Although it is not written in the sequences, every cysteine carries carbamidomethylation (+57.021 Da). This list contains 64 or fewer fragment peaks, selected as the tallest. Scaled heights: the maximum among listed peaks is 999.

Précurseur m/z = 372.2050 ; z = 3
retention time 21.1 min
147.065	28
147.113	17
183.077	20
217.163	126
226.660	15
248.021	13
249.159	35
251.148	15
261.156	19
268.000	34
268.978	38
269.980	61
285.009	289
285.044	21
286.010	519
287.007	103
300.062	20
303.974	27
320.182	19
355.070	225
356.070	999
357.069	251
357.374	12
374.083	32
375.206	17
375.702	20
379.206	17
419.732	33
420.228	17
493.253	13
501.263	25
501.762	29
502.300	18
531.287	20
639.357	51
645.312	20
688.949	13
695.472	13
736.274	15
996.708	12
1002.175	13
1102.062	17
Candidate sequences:
- LYAQHLQNK | probable
Elemental formula: C50H79N15O14
Intensity explained: 8%
Bond coverage: 6 of 8
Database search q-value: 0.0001
Protein match: Presequence protease, mitochondrial (pitrm1, Q7ZVZ6)
Location: 211-219
Protein's organism: Danio rerio
Residues whose order the peaks leave open: A3-Q4, L6-Q7
Assigned peaks:
y1+	147.113
y2+	261.156
y4+	502.300
y5+	639.357
y5++	320.182
y7++	419.732
y8++	501.263
y6-NH3++	375.702
a2+	249.159
y8++ isotope	501.762

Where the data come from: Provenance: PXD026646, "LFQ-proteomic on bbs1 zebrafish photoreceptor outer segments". Species: Danio rerio. Conditions of this sample: material: photoreceptor outer segments (retina); genotype: bbs1 knockout; time: adult, 5 months; extract: sucrose gradient enriched outer segments. Digestion protease: trypsin. Fragmentation by HCD; spectra measured on Q Exactive HF.